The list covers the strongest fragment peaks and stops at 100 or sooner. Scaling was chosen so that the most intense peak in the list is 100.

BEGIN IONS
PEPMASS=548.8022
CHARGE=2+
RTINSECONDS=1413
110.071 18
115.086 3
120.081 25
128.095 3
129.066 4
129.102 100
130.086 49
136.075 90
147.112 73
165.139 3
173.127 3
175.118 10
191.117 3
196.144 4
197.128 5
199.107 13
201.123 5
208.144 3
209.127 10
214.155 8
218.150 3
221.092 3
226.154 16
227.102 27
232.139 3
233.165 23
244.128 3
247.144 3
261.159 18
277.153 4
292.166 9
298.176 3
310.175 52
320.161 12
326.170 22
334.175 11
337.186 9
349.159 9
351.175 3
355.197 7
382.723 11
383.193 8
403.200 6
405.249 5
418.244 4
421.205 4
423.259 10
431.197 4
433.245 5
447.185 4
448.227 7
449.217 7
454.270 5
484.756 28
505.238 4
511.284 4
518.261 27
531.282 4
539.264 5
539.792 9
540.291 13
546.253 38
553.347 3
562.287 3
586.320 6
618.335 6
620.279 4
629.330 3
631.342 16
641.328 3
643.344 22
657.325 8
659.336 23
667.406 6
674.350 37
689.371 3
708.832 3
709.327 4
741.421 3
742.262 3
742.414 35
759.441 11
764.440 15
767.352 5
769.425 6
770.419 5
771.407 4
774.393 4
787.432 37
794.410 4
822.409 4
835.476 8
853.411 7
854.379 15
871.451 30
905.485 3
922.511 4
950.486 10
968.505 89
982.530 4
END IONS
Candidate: KPEVGYIYK (prob. 99%)
Modifications: none
Molecular formula: C53H81N11O14
Cleavages seen: 8 of 8
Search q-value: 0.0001
Measured neutral mass: 1095.590 Da
Peaks accounted for: {"129.102": "y1-H2O", "130.086": "y1-NH3", "136.075": "imm. Y", "147.112": "y1", "199.107": "internal-PE-CO", "208.144": "b2-H2O", "209.127": "b2-NH3", "221.092": "internal-GY", "226.154": "b2", "227.102": "internal-PE", "247.144": "b5-H2O 2+", "277.153": "internal-YI", "292.166": "y2-H2O", "310.175": "y2", "320.161": "internal-VGY", "326.170": "internal-PEV", "334.175": "internal-GYI", "337.186": "b3-H2O", "355.197": "b3", "383.193": "internal-PEVG", "405.249": "y3-H2O", "423.259": "y3", "433.245": "internal-VGYI", "454.270": "b4", "484.756": "y8 2+", "511.284": "b5", "539.792": "precursor-H2O 2+", "540.291": "precursor-NH3 2+", "546.253": "internal-PEVGY", "586.320": "y4", "643.344": "y5", "657.325": "b6-NH3", "659.336": "internal-PEVGYI", "674.350": "b6", "742.414": "y6", "759.441": "a7", "769.425": "b7-H2O", "787.432": "b7", "871.451": "y7", "950.486": "b8", "968.505": "y8"}

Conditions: Enzymatic digestion was performed using trypsin. Fragmentation: HCD; instrument: Orbitrap Exploris 480.